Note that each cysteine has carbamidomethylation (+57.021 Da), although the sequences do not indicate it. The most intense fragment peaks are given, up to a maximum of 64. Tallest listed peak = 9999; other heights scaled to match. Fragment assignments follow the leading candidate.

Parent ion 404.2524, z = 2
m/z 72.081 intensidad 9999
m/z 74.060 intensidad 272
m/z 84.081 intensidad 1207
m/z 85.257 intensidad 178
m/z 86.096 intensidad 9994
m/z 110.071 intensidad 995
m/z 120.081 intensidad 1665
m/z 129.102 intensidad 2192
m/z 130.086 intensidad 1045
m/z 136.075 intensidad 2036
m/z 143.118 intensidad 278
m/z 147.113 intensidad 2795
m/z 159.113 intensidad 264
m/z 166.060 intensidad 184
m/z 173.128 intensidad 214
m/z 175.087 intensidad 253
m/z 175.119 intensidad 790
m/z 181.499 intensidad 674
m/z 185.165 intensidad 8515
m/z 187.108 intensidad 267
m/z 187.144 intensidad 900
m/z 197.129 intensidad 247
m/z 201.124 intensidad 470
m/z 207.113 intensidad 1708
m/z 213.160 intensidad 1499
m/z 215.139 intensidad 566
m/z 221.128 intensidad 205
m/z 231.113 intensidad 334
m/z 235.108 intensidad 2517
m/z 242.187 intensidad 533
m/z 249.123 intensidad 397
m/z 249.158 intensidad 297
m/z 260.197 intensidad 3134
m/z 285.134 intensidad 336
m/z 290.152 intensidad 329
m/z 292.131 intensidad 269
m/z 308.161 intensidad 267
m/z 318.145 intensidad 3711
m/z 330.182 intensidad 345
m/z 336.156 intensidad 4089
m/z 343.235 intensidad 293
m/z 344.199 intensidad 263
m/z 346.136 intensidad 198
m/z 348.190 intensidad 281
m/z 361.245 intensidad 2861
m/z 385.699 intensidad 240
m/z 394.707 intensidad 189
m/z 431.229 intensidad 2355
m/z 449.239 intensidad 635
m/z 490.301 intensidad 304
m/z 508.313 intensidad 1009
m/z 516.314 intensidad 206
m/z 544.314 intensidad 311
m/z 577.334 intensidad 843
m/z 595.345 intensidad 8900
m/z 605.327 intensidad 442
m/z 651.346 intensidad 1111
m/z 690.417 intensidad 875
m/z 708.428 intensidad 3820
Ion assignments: 147.113 -> y1 +K, 260.197 -> y2 +L, 361.245 -> y3 +T, 508.313 -> y4 +F, 595.345 -> y5 +S, 708.428 -> y6 +L, 213.160 -> b2 +VL, 129.102 -> y1-H2O, 130.086 -> y1-NH3, 242.187 -> y2-H2O, 343.235 -> y3-H2O, 490.301 -> y4-H2O, 577.334 -> y5-H2O, 690.417 -> y6-H2O, 185.165 -> a2, 173.128 -> LS-CO internal, 187.144 -> TL-CO internal, 197.129 -> TL-H2O internal, 201.124 -> LS internal, 207.113 -> SF-CO internal, 215.139 -> TL internal, 221.128 -> FT-CO internal, 231.113 -> FT-H2O internal, 235.108 -> SF internal, 249.123 -> FT internal, 318.145 -> SFT-H2O internal, 330.182 -> LSF-H2O internal, 336.156 -> SFT internal, 348.190 -> LSF internal, 449.239 -> LSFT internal, 72.081 -> imm(V), 74.060 -> imm(T), 84.081 -> imm(K-NH3), 86.096 -> imm(L/I), 120.081 -> imm(F)
Sequence: VLSFTLK
Estimated confidence: 99%
Molecular formula: C39H66N8O10 | Calculated monoisotopic mass: 806.4902 Da | Mass error: +0.1 ppm | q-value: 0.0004 | Protein: Eukaryotic translation initiation factor 2A (TGME49_258740, A0A125YPB8) | Organism: Toxoplasma gondii | Measured neutral mass: 806.490 Da

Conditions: Sampled organism(s): Toxoplasma gondii ME49. Sample conditions: strain: ME49; extract: in-gel tryptic digest. The protease here was trypsin. The measurements were made on Orbitrap Eclipse.